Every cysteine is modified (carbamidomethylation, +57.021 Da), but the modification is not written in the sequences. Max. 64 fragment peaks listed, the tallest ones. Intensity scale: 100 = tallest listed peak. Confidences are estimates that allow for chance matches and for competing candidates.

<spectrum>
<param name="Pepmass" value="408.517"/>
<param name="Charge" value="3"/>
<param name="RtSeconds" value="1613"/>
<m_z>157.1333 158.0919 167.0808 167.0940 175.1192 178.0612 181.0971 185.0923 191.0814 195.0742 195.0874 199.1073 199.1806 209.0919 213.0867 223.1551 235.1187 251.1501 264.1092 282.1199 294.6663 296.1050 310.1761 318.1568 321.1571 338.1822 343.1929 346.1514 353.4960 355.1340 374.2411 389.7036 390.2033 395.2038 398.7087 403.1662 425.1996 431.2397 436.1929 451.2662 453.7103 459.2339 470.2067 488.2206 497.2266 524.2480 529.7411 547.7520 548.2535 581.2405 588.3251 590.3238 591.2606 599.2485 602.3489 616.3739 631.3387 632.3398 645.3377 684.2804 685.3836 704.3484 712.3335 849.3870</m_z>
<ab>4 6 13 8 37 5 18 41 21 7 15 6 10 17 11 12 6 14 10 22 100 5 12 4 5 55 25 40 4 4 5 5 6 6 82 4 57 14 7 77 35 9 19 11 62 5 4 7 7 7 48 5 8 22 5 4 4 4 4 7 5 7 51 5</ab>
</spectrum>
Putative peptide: ETSGHLECYK (prob. 99%)
Modified residues: only the fixed ones; Calculated monoisotopic mass: 1222.5288 Da; Bonds covered: 8 of 9; Protein: Threonine--tRNA ligase (thrS, O67583); Location: 306-315; Species: Aquifex aeolicus; Observed mass: 1222.529 Da
Identified fragments: 310.1761 -> y2, 470.2067 -> y3, 599.2485 -> y4, 712.3335 -> y5, 849.3870 -> y6, 425.1996 -> y6²⁺, 453.7103 -> y7²⁺, 497.2266 -> y8²⁺, 547.7520 -> y9²⁺, 581.2405 -> y4-H2O, 488.2206 -> y8-H2O²⁺, 213.0867 -> b2-H2O, 264.1092 -> internal-SGH-H2O, 282.1199 -> internal-SGH, 395.2038 -> internal-SGHL, 403.1662 -> internal-LEC, 548.2535 -> y9²⁺ 13C

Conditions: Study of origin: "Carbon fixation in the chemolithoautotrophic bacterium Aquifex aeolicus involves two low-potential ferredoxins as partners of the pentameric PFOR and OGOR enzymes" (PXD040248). The material is from Aquifex aeolicus. The sample: strain: VF5; material: cells; medium: SME mineral medium with thiosulfate under H2/CO2; time: late exponential phase; extract: total protein extract (5% SDS), S-Trap digestion. Protein cleavage by trypsin. Instrument: Q Exactive, HCD.